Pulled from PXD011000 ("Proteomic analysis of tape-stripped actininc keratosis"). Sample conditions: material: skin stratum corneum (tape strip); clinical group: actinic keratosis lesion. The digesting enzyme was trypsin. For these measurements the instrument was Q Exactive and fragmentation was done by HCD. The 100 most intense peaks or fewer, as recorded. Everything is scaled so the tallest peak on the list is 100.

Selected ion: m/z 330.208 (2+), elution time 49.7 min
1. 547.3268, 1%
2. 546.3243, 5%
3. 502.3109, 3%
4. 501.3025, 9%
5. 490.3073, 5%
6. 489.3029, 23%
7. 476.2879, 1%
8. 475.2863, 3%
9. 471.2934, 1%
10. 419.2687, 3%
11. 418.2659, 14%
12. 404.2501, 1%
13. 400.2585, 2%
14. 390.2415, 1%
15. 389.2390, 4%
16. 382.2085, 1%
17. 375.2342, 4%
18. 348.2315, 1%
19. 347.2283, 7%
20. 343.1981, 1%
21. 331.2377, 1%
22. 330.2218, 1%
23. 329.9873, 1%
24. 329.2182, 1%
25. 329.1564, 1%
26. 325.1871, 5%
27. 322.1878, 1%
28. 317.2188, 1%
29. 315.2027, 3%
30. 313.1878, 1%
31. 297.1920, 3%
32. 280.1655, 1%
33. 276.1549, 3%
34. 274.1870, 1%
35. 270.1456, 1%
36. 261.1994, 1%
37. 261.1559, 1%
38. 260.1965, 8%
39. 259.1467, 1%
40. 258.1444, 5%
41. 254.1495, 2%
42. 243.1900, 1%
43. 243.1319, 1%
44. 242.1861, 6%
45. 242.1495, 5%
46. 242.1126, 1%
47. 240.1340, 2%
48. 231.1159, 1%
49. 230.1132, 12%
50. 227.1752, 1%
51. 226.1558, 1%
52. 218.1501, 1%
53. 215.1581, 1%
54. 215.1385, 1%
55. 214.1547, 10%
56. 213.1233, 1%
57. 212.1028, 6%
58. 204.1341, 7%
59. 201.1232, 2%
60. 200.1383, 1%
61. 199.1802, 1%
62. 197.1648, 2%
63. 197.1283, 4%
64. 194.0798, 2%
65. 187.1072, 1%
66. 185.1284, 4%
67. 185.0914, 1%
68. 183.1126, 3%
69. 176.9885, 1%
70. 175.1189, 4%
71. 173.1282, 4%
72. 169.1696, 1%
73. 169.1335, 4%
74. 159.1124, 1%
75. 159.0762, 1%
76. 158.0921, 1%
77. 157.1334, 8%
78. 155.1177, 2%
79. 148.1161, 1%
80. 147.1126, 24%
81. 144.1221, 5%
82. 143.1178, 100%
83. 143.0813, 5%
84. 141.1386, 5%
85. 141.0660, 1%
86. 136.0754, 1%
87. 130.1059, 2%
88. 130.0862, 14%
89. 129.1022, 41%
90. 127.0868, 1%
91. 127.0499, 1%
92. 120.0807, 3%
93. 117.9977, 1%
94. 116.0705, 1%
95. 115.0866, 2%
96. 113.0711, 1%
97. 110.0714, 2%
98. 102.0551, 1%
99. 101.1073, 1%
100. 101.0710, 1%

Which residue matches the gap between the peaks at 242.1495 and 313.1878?
A gap of 71.0383 fits alanine (A), residue mass 71.0371.

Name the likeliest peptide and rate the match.
LGAASLK
Estimated confidence: 99%

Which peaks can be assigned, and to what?
147.11 (y1), 260.20 (y2), 347.23 (y3), 418.27 (y4), 489.30 (y5), 546.32 (y6), 242.15 (b3), 313.19 (b4), 129.10 (y1-H2O), 130.09 (y1-NH3), 242.19 (y2-H2O), 329.22 (y3-H2O), 400.26 (y4-H2O), 201.12 (y4-NH3++), 471.29 (y5-H2O), 382.21 (b5-H2O), 143.12 (a2), 214.15 (a3), 115.09 (internal AA-CO), 141.07 (internal AS-H2O), 143.08 (internal AA), 159.08 (internal AS), 212.10 (internal AAS-H2O), 230.11 (internal AAS), 343.20 (internal AASL), 101.11 (imm K), 130.11 (y1-H2O M+1), 144.12 (a2 M+1), 148.12 (y1 M+1), 215.16 (a3 M+1), 231.12 (internal AAS M+1), 243.19 (y2-H2O M+1), 261.20 (y2 M+1), 348.23 (y3 M+1), 419.27 (y4 M+1), 490.31 (y5 M+1), 547.33 (y6 M+1)

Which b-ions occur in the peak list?
b3 and b4.

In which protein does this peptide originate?
Pre-mRNA-splicing factor ATP-dependent RNA helicase DHX16 (DHX16, O60231), residues 334 to 340.

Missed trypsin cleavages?
No missed sites.

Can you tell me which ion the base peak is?
The identity of the m/z 143.1178 peak is a2: the first 2 residues (LG), charge 1+, minus CO.